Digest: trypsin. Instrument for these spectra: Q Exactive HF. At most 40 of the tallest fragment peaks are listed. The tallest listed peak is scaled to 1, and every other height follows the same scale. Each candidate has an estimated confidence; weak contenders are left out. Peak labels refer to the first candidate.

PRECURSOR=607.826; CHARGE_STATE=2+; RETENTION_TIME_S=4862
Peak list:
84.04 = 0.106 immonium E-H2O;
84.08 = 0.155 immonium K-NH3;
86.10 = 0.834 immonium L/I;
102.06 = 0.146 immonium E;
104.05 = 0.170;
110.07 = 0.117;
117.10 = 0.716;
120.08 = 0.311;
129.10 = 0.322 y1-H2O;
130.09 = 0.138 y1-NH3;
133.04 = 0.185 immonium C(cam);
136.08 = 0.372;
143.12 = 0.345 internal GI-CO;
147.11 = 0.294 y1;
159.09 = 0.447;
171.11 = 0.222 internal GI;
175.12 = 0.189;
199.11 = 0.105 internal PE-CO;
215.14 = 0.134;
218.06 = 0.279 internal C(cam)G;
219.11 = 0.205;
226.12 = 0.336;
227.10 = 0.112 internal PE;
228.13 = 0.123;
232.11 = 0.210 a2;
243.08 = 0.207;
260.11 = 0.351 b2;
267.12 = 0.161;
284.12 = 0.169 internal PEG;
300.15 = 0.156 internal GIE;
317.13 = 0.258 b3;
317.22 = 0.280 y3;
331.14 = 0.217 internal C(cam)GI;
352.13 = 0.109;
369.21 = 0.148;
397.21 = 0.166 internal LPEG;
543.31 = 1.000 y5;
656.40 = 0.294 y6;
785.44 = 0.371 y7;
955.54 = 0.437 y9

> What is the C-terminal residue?
Lysine, i.e. K.

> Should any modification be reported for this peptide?
Yes, list carbamidomethylation on C2.

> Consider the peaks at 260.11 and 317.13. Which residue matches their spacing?
Measured gap 57.02 versus residue mass 57.02: a match to glycine (G).

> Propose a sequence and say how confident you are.
* VC(cam)GIELPEGLK (almost certain)

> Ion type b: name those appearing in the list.
b2 and b3.

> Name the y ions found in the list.
y1, y3, y5, y6, y7 and y9.

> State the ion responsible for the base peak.
The ion y5 gives the peak at m/z 543.31; it corresponds to the last 5 residues (PEGLK), charge 1+.

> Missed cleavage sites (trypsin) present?
There are none.